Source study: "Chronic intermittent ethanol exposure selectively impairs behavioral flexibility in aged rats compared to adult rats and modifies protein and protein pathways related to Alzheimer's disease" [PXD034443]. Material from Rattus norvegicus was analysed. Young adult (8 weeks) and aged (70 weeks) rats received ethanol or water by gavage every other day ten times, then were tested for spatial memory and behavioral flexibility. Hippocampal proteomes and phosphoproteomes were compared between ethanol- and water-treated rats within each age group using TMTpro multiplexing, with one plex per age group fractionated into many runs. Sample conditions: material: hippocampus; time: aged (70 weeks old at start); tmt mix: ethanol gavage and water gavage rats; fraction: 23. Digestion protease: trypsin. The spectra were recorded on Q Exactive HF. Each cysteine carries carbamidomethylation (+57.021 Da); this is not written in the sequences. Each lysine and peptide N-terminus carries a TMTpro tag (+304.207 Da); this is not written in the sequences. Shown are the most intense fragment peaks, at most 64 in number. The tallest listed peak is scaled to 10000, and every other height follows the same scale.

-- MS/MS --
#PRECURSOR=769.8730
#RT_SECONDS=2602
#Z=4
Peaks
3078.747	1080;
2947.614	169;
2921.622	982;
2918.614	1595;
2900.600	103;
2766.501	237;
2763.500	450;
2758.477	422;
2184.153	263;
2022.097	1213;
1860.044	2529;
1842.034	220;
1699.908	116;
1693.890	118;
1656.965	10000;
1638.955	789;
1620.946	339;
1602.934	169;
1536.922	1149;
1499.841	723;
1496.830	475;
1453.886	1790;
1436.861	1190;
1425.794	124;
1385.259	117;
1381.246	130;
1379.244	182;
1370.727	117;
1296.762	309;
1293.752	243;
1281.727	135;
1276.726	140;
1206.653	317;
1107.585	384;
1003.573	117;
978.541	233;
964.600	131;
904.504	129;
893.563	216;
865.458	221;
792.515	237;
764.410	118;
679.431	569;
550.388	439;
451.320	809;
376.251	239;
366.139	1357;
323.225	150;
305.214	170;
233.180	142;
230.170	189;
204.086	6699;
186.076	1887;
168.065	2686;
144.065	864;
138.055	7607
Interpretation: AN(+1622.58)ATIEVK
Confidence in the match: probable
Next best: none found
Modified residues: an N-glycan of composition HexNAc4Hex5 on N2
Calculated mass: 3075.4613 Da
Precursor error: +0.5 ppm
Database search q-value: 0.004
Organism: Rattus norvegicus
Neutral mass: 3075.463 Da
Peaks accounted for: [(451.320, "y1"), (550.388, "y2"), (679.431, "y3"), (792.515, "y4"), (893.563, "y5"), (964.600, "y6"), (376.251, "b1"), (904.504, "b6"), (1003.573, "b7"), (138.055, "HexNAc fragment oxonium"), (144.065, "HexNAc fragment oxonium"), (168.065, "HexNAc-2H2O oxonium"), (186.076, "HexNAc-H2O oxonium"), (204.086, "HexNAc oxonium"), (366.139, "HexHexNAc oxonium"), (1453.886, "Y0"), (1656.965, "Y1"), (1860.044, "Y2"), (2022.097, "Y3"), (2184.153, "Y4"), (305.214, "whole tag")]